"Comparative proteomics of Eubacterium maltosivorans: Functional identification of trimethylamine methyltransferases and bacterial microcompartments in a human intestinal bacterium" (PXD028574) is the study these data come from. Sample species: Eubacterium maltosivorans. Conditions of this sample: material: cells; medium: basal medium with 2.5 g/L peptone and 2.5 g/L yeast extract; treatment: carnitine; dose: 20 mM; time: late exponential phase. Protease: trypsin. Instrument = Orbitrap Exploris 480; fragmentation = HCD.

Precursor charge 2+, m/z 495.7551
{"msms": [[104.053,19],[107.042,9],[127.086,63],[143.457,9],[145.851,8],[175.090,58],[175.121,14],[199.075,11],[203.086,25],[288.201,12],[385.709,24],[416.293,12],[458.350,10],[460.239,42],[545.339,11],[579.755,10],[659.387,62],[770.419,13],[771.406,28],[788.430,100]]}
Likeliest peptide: AMENEKIR
ID confidence: 0.99
PTMs: none | Calculated monoisotopic mass: 989.4964 Da | Share of listed intensity explained: 78% | Cleavages seen: 7 of 7 | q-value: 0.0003 | From protein: Thioredoxin reductase (trxB, A0A4P9CCD3) | Location: 187-194 | Protein's organism: Eubacterium maltosivorans | Stretches of unproven order: none
Ions assigned:
- 175.121: y1
- 288.201: y2
- 416.293: y3
- 545.339: y4
- 659.387: y5
- 788.430: y6
- 460.239: y7²⁺
- 203.086: b2
- 770.419: y6-H2O
- 771.406: y6-NH3
- 385.709: y6-H2O²⁺
- 175.090: a2
- 104.053: Imm-M